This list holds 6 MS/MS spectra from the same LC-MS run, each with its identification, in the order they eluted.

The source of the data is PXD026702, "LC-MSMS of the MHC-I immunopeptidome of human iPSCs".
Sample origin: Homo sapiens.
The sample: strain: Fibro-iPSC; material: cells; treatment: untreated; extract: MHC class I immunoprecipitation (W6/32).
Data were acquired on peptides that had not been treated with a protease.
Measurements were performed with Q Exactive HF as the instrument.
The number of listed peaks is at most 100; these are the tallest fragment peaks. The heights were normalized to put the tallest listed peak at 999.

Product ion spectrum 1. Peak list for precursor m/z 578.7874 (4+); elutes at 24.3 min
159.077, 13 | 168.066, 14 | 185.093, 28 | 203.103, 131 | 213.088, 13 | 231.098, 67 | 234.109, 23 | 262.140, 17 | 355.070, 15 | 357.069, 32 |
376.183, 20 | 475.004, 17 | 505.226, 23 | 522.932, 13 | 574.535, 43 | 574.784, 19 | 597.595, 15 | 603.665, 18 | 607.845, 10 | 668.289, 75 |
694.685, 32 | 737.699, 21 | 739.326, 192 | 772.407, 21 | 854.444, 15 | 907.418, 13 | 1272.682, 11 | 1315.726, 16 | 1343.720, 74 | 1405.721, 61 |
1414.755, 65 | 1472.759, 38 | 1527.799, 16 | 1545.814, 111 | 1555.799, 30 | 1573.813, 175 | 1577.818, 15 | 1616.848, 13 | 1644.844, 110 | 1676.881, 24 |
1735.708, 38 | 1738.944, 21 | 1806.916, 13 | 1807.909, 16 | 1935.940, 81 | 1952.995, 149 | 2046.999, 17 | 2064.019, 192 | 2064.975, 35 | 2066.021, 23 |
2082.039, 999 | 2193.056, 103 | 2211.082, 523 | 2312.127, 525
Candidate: TEEFERSKRKNPAAYENDK
Match probability: 99%
Could also be: -
Intensity explained: 84%
Bonds covered: 10 of 18
Measured neutral mass: 2311.120 Da
Fragment matches: a2 203.10; b2-18 213.09; b2 231.10; y2 262.14; y3 376.18; y4 505.23; precursor-17(4+) 574.54; precursor-17(4+) iso1 574.78; y5 668.29; y17(3+) 694.69; y18(3+) 737.70; y6 739.33; y8 907.42; b11 1405.72; a13 1545.81; b13-18 1555.80; b13 1573.81; a14 1616.85; b14 1644.84; y14 1676.88; b15 1807.91; y16 1953.00; y17-18 2064.02; y17 2082.04; y18-18 2193.06; y18 2211.08; precursor 2312.13

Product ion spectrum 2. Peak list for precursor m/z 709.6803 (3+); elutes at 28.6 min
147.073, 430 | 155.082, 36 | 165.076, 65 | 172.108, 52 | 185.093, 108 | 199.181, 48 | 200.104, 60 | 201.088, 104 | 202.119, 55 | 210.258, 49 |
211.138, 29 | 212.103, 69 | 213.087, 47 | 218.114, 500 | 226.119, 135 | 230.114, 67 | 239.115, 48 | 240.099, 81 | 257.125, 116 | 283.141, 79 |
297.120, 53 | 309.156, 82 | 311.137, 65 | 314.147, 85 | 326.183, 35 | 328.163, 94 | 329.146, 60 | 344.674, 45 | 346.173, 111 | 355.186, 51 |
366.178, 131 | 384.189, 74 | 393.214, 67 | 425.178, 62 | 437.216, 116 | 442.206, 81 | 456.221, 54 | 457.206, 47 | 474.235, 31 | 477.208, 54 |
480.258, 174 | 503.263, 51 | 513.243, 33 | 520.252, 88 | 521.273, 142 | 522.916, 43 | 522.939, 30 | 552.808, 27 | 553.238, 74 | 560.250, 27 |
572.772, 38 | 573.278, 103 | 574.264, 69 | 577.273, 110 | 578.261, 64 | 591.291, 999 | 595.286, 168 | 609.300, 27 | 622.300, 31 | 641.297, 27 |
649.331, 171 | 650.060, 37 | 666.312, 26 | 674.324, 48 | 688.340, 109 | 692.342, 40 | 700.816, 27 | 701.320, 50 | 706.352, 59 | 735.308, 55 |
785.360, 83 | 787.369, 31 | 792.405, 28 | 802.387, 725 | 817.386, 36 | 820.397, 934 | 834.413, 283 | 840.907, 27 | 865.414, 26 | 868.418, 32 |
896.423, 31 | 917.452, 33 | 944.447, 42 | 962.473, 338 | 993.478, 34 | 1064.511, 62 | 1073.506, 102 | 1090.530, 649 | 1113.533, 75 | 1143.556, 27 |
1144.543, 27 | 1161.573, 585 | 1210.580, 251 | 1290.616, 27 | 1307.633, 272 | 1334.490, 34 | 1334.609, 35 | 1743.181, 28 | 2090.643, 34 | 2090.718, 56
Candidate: QTPGPGGPQPPPTQQGQQQAQ
Match probability: 99%
Could also be: -
Intensity explained: 46%
Bonds covered: 11 of 20
Measured neutral mass: 2126.019 Da
Fragment matches: y2-18 200.10; y2-17 201.09; a2 202.12; b2-18 212.10; b2-17 213.09; y2 218.11; b2 230.11; int. GPQ 283.14; b3-18 309.16; int. QQG 314.15; y3-18 328.16; y3-17 329.15; y3 346.17; b4-18 366.18; b4 384.19; int. PPPT 393.21; int. PGGPQ 437.22; int. QQGQ 442.21; y4-18 456.22; y4-17 457.21; y4 474.24; b6-18 520.25; int. PPPTQ 521.27; b7-18 577.27; b7-17 578.26; b7 595.29; int. PPTQQG 609.30; int. PPPTQQ 649.33; b8-18 674.32; b8 692.34; y7 787.37; a9 792.41; b9-18 802.39; b9 820.40; b10 917.45; y10 1113.53; y11 1210.58; y12-17 1290.62; y12 1307.63

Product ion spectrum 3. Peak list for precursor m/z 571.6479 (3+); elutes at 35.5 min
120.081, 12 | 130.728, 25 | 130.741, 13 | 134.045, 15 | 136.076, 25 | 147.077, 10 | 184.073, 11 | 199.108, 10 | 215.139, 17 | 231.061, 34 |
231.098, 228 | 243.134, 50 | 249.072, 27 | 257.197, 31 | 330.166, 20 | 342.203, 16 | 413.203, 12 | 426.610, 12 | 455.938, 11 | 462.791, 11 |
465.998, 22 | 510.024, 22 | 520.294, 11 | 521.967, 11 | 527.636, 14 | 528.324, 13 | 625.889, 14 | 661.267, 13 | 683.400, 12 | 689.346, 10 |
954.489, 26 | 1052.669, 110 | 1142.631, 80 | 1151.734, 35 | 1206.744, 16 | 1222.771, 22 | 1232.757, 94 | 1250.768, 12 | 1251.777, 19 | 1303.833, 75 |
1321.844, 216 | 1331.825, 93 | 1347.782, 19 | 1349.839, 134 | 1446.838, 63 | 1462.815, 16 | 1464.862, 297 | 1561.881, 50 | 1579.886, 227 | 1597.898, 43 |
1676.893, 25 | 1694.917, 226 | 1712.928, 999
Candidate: QIRRGVTIKPTVDDD
Match probability: 90%
Could also be: -
Intensity explained: 66%
Bonds covered: 6 of 14
Measured neutral mass: 1711.922 Da
Fragment matches: y1 134.05; y2-18 231.06; y2 249.07; int. PTVD 413.20; b8(2+) 462.79; b11(2+) 625.89; y6 661.27; b9 1052.67; a11 1222.77; b11-18 1232.76; b11 1250.77; a12 1321.84; b12-18 1331.83; b12 1349.84; b13 1464.86; b14-18 1561.88; b14 1579.89; precursor 1712.93

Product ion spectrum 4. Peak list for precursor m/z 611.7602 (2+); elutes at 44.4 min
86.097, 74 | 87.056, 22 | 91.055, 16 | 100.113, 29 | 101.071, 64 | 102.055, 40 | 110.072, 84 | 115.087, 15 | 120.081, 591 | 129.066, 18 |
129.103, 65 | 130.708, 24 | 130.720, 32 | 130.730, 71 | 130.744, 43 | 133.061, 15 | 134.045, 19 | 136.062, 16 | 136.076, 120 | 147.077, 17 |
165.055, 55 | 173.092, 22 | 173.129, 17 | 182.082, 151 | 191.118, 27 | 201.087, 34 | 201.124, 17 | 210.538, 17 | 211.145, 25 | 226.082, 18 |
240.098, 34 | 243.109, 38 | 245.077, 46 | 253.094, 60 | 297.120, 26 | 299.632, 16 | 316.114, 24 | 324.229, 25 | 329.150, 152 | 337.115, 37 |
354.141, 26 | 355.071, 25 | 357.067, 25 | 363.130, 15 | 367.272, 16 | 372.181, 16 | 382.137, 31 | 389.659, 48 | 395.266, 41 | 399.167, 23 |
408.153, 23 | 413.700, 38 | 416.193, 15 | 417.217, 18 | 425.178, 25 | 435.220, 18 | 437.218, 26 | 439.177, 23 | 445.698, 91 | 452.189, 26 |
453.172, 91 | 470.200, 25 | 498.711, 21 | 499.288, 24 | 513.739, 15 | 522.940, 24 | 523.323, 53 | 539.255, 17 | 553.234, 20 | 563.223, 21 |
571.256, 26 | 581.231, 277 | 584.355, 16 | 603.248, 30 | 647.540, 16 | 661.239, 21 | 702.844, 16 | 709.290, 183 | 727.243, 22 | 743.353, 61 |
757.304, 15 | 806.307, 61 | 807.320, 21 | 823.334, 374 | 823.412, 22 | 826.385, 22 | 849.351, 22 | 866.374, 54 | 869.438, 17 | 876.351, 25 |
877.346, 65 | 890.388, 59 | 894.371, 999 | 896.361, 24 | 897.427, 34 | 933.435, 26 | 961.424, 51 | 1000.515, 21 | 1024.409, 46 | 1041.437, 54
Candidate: HDEAQQNAFY
Match probability: 99%
Could also be: -
Intensity explained: 67%
Bonds covered: 8 of 9
Measured neutral mass: 1221.506 Da
Fragment matches: imm. N 87.06; imm. Q 101.07; imm. E 102.06; imm. H 110.07; imm. F 120.08; imm. Y 136.08; int. EA-28 173.09; y1 182.08; int. EA 201.09; int. QN 243.11; int. DE 245.08; b2 253.09; int. DEA 316.11; y2 329.15; a3 354.14; b3 382.14; a4 425.18; b8-17(2+) 439.18; b4 453.17; a5 553.23; b5-18 563.22; b5 581.23; precursor-17(2+) 603.25; b6 709.29; b7-17 806.31; b7 823.33; a8 866.37; b8-18 876.35; b8-17 877.35; b8 894.37; b9-17 1024.41; b9 1041.44

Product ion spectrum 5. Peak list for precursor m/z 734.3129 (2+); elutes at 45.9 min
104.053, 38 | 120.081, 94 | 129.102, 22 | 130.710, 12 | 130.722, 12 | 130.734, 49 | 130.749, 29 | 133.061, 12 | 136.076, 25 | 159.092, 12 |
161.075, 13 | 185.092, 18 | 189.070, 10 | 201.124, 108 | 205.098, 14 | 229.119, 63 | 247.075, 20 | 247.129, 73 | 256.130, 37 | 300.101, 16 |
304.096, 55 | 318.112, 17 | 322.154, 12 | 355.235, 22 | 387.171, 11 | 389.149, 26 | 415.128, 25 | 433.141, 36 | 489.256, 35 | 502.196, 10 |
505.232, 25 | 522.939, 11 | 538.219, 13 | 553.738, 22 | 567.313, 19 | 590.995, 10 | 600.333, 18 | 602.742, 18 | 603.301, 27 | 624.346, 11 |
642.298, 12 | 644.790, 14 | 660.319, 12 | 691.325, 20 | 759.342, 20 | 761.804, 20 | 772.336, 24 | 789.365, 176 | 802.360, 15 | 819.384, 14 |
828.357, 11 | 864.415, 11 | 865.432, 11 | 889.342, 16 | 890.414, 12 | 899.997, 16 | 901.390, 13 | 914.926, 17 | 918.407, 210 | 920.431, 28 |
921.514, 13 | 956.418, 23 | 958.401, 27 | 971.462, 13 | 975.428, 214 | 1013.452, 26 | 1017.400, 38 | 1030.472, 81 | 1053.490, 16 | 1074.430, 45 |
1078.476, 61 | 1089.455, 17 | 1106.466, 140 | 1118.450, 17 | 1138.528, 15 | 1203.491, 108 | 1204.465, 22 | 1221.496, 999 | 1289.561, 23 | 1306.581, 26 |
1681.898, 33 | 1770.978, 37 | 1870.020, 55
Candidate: FGQRNGEEGMDID
Match probability: 99%
Could also be: -
Intensity explained: 68%
Bonds covered: 9 of 12
Measured neutral mass: 1466.611 Da
Fragment matches: imm. M 104.05; imm. F 120.08; int. GM-28 161.08; int. GM 189.07; b2 205.10; y2-18 229.12; int. MD 247.08; y2 247.13; int. EGM-18 300.10; int. GMD 304.10; int. EGM 318.11; b6-17(2+) 322.15; int. EGMD 433.14; b4 489.26; b10(2+) 553.74; b11-17(2+) 602.74; b5 603.30; b6 660.32; b7-17 772.34; b7 789.37; a8 890.41; b8 918.41; b9-17 958.40; b9 975.43; a10 1078.48; b10 1106.47; y10-17 1118.45; b11-18 1203.49; b11-17 1204.47; b11 1221.50

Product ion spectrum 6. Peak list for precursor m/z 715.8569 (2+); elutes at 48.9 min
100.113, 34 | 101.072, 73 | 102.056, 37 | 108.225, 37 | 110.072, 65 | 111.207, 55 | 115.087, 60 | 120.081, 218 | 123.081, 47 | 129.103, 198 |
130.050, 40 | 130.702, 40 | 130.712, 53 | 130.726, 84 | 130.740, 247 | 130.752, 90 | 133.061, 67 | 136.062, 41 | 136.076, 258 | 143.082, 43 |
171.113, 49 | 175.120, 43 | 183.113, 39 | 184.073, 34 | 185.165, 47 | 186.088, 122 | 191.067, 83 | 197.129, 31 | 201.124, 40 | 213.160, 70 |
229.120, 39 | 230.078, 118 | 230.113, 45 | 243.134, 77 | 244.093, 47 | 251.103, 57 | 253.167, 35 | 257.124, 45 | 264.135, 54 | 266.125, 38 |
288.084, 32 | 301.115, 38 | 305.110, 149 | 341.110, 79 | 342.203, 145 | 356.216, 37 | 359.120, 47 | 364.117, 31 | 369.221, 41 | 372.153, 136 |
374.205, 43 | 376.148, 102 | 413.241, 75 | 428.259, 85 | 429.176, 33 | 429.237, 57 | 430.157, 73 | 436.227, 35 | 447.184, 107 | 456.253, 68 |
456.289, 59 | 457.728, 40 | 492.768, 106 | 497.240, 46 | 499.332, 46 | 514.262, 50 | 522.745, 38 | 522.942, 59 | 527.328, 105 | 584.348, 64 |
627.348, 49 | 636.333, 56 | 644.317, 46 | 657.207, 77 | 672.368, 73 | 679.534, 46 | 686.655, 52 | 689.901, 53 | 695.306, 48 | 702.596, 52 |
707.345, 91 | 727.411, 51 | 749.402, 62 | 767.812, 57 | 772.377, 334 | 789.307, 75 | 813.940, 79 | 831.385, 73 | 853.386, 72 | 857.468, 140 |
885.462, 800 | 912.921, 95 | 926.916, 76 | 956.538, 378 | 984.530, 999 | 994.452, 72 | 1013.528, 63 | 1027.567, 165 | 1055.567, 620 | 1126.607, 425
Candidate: IREGMGQLVAANDG
Match probability: 99%
Could also be: -
Intensity explained: 56%
Bonds covered: 8 of 13
Measured neutral mass: 1429.699 Da
Fragment matches: imm. Q 101.07; imm. E 102.06; int. AA-28 115.09; int. AA 143.08; int. VA 171.11; int. LV-28 185.17; int. GQ 186.09; y2 191.07; int. LV 213.16; int. ND 230.08; b2-17 253.17; int. AAN 257.12; y3-17 288.08; int. AND 301.12; y3 305.11; y4-17 359.12; int. AAND 372.15; y4 376.15; a4 428.26; y5-18 429.18; y5-17 430.16; y5 447.18; b4 456.25; b9(2+) 492.77; b6 644.32; precursor-17(2+) 707.35; b7 772.38; a8 857.47; b8 885.46; a9 956.54; b9 984.53; a10 1027.57; b10 1055.57; b11 1126.61